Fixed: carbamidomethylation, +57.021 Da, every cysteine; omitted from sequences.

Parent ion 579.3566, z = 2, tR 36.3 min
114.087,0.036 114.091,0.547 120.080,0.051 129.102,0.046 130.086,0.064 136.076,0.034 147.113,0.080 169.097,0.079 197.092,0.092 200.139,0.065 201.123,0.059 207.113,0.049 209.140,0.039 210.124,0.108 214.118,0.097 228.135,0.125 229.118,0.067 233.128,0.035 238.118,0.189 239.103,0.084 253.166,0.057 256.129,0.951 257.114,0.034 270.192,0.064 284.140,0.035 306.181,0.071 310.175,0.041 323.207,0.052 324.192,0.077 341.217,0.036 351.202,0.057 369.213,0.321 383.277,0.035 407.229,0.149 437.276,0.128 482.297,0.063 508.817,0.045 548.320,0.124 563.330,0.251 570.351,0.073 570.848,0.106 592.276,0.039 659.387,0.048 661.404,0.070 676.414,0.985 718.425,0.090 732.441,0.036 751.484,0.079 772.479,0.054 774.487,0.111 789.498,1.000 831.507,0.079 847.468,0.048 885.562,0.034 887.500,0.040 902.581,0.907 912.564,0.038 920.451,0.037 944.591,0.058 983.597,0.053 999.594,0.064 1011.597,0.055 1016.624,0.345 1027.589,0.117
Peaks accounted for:
ion	m/z
y1	147.113
y2	310.175
y3	407.229
y4	563.330
y5	676.414
y6	789.498
y7	902.581
y8	1016.624
y8++	508.817
b2	256.129
b3	369.213
b4	482.297
b6	751.484
b8	1011.597
y1-H2O	129.102
y1-NH3	130.086
y5-NH3	659.387
y6-NH3	772.479
y7-NH3	885.562
y8-NH3	999.594
b2-H2O	238.118
b2-NH3	239.103
b3-H2O	351.202
b7-NH3	831.507
a1	114.091
a2	228.135
a3	341.217
a8	983.597
parent-H2O++	570.351
parent-NH3++	570.848
internal LR	270.192
internal ILR	383.277
imm Y	136.076
First choice: [Acetyl]-VNLILRPYK (75%)
Neutral mass: 1156.699 Da

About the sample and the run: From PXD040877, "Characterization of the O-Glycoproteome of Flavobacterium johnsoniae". The origin of the sample is Flavobacterium johnsoniae UW101. Recorded for this sample: strain: UW101; extract: SDS-PAGE gel bands, trypsin digest. Enzymatic digestion was performed using trypsin. Instrument of acquisition: Orbitrap Fusion Lumos.